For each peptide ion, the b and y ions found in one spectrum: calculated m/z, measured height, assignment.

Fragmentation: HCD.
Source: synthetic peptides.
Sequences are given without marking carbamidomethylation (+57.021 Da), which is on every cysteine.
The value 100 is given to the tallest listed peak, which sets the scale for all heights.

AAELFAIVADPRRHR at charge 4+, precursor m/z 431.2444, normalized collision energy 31
(361.220,100) y5(2+)
(595.847,27) y10(2+)
(503.786,25) y8(2+)
(560.328,20) y9(2+)
(669.381,18) y11(2+)
(143.081,15) b2
(241.149,8) y5(3+)
(272.124,7) b3
(454.252,7) y7(2+)
(175.119,6) y1
(373.888,3) y9(3+)
(725.923,3) y12(2+)
(312.178,2) y2
(336.193,2) y8(3+)
(385.208,2) b4
(397.567,2) y10(3+)
(446.590,1) y11(3+)
(532.277,1) b5

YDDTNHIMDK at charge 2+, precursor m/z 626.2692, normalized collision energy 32
(147.113,100) y1
(262.140,88) y2
(1088.468,79) y9
(973.441,77) y8
(279.098,70) b2
(393.180,65) y3
(746.274,61) b6
(506.264,56) y4
(544.737,49) y9(2+)
(643.323,47) y5
(858.414,47) y7
(487.224,46) y8(2+)
(859.358,40) b7
(757.366,37) y6
(394.124,30) b3
(990.399,14) b8
(429.711,11) y7(2+)
(1105.426,7) b9

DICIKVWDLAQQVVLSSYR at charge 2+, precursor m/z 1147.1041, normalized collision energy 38
(389.149,100) b3
(1263.706,41) y11
(1564.812,38) y13
(1378.733,25) y12
(1150.621,24) y10
(229.118,21) b2
(729.396,21) b6
(175.119,17) y1
(1663.880,17) y14
(512.246,15) y4
(625.330,15) y5
(724.399,15) y6
(1079.584,15) y9
(502.233,12) b4
(951.526,11) y8
(823.467,10) y7
(425.214,7) y3
(338.182,5) y2
(1791.975,5) y15
(915.476,3) b7
(630.328,2) b5
(896.491,2) y15(2+)
(1030.503,2) b8

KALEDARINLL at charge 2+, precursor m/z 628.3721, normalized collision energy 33
(1056.605,100) y9
(1127.642,97) y10
(699.451,95) y6
(943.521,65) y8
(814.478,54) y7
(506.283,46) b9(2+)
(200.139,41) b2
(562.825,27) b10(2+)
(132.102,19) y1
(313.223,16) b3
(557.293,14) b5
(245.186,11) y2
(1011.558,11) b9
(442.266,8) b4
(784.431,8) b7
(392.719,5) b7(2+)
(449.261,5) b8(2+)
(897.515,5) b8

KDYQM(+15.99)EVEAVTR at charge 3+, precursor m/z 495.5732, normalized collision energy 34
(575.315,100) y5
(446.272,53) y4
(175.119,25) y1
(375.235,22) y3
(276.167,20) y2
(811.329,20) b6
(535.251,18) b4
(341.647,16) b5(2+)
(674.383,14) y6
(682.286,11) b5
(268.129,6) b4(2+)
(406.168,6) b6(2+)
(407.193,6) b3
(244.129,5) b2
(803.426,4) y7
(910.398,3) b7
(188.121,2) y3(2+)

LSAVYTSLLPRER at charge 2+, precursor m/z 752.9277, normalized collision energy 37
(175.119,100) y1
(272.160,91) b3
(1134.627,77) y9
(201.123,60) b2
(971.563,58) y8
(557.315,49) y4
(617.351,44) y10(2+)
(696.386,44) y12(2+)
(567.817,40) y9(2+)
(870.516,35) y7
(652.870,33) y11(2+)
(670.399,19) y5
(1233.695,14) y10
(371.229,12) b4
(783.484,12) y6

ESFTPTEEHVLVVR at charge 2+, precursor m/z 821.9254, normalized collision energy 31
(1178.653,100) y10
(589.830,70) y10(2+)
(722.467,22) y6
(486.340,17) y4
(640.354,17) y11(2+)
(851.510,16) y7
(585.408,13) y5
(1081.600,13) y9
(175.119,12) y1
(217.082,12) b2
(980.552,12) y8
(373.256,11) y3
(364.150,10) b3
(274.187,9) y2
(541.304,9) y9(2+)
(1279.700,9) y11
(465.198,8) b4
(490.780,3) y8(2+)
(713.888,2) y12(2+)
(1157.511,2) b10
(1426.769,2) y12
(426.259,1) y7(2+)
(757.404,1) y13(2+)
(1058.443,1) b9

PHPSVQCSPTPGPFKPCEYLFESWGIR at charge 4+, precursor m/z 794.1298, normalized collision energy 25
(1042.009,100) y17(2+)
(695.008,36) y17(3+)
(1141.059,30) y19(2+)
(235.119,29) b2
(893.393,28) b8
(546.251,27) b10(2+)
(894.447,27) y7
(1091.494,14) b10
(618.336,12) y5
(747.378,12) y6
(993.483,12) y16(2+)
(964.972,11) y15(2+)
(447.200,9) b8(2+)
(646.331,9) b6
(403.684,8) b7(2+)
(761.042,8) y19(3+)
(806.361,8) b7
(323.669,7) b6(2+)
(345.224,6) y3
(518.272,6) b5
(980.467,5) y25(3+)
(1007.531,5) y8
(1556.720,5) y12
(175.119,4) y1
(495.727,4) b9(2+)
(531.304,4) y4
(623.288,4) b12(2+)
(1083.990,4) b19(2+)
(1140.532,4) b20(2+)
(643.650,3) y15(3+)
(1002.459,3) b18(2+)
(1170.594,3) y9
(1184.575,3) y20(2+)
(309.672,2) y5(2+)
(778.864,2) y12(2+)
(843.396,2) y21(3+)
(288.203,1) y2
(504.269,1) y8(2+)
(668.642,1) b18(3+)
(722.996,1) b19(3+)
(760.691,1) b20(3+)
(842.911,1) y13(2+)
(916.445,1) y14(2+)

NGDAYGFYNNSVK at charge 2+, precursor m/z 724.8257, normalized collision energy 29
(928.452,100) y8
(287.099,48) b3
(1091.516,45) y9
(172.072,40) b2
(724.362,32) y6
(358.136,31) b4
(1162.553,20) y10
(871.431,18) y7
(561.299,14) y5
(447.256,6) y4
(1277.580,6) y11
(147.113,5) y1
(333.213,5) y3
(521.199,5) b5
(246.181,3) y2
(546.261,2) y9(2+)
(1334.601,2) y12
(578.221,1) b6

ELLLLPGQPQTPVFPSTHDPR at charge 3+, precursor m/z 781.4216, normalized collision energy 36
(272.172,100) y2
(243.134,39) b2
(356.218,34) b3
(1152.580,18) y10
(809.390,14) y7
(175.119,8) y1
(469.302,8) b4
(1478.739,6) y13
(956.458,5) y8
(1253.627,4) y11
(739.873,2) y13(2+)
(1055.527,2) y9
(524.258,1) y4
(627.317,1) y11(2+)
(880.939,1) y16(2+)
(1381.686,1) y12

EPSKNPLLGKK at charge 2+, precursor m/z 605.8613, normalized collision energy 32
(655.450,100) y6
(769.493,68) y7
(332.229,56) y3
(541.340,48) y10(2+)
(147.113,41) y1
(445.313,33) y4
(984.620,29) y9
(492.814,17) y9(2+)
(275.208,14) y2
(532.809,14) b10(2+)
(897.588,12) y8
(1064.610,10) b10
(449.298,8) y8(2+)
(227.103,5) b2
(556.273,5) b5
(558.397,5) y5
(879.493,3) b8
(442.230,2) b4
(936.515,2) b9

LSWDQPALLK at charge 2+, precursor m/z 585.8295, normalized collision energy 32
(784.456,100) y7
(541.371,90) y5
(970.536,61) y8
(1057.568,60) y9
(669.429,29) y6
(201.123,27) b2
(260.197,18) y2
(147.113,17) y1
(373.281,11) y3
(485.771,7) y8(2+)
(444.318,5) y4
(502.230,5) b4
(798.378,4) b7
(911.462,4) b8
(630.288,3) b5

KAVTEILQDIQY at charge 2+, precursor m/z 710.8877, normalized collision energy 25
(1111.636,100) b10
(998.552,87) b9
(310.140,79) y2
(499.779,59) b9(2+)
(642.382,41) b6
(755.466,36) b7
(883.525,35) b8
(556.322,23) b10(2+)
(620.351,21) b11(2+)
(182.081,18) y1
(529.298,15) b5
(299.208,13) b3
(1239.694,12) b11
(442.266,9) b8(2+)
(779.393,9) y6
(666.309,8) y5
(400.255,6) b4
(423.224,6) y3
(538.251,4) y4
(378.237,3) b7(2+)
(892.477,3) y7
(200.139,2) b2
(1122.568,1) y9

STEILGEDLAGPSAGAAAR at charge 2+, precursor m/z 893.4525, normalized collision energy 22
(757.395,100) y9
(1242.607,57) y14
(828.432,46) y10
(700.374,38) y8
(1029.510,31) b10
(431.214,27) b4
(1056.543,23) y12
(1355.691,22) y15
(544.298,19) b5
(958.473,16) b9
(941.516,15) y11
(318.130,14) b3
(678.349,13) y15(2+)
(1086.531,13) b11
(845.389,12) b8
(1185.586,11) y13
(445.252,10) y5
(730.362,10) b7
(734.891,9) y16(2+)
(516.289,8) y6
(246.156,5) y2
(317.193,5) y3
(601.319,5) b6
(175.119,3) y1
(799.413,3) y17(2+)
(1341.653,3) b14
(1469.712,3) b16
(388.230,2) y4
(1468.775,2) y16
(1540.749,2) b17
(189.087,1) b2
(603.321,1) y7
(1270.616,1) b13
(1611.786,1) b18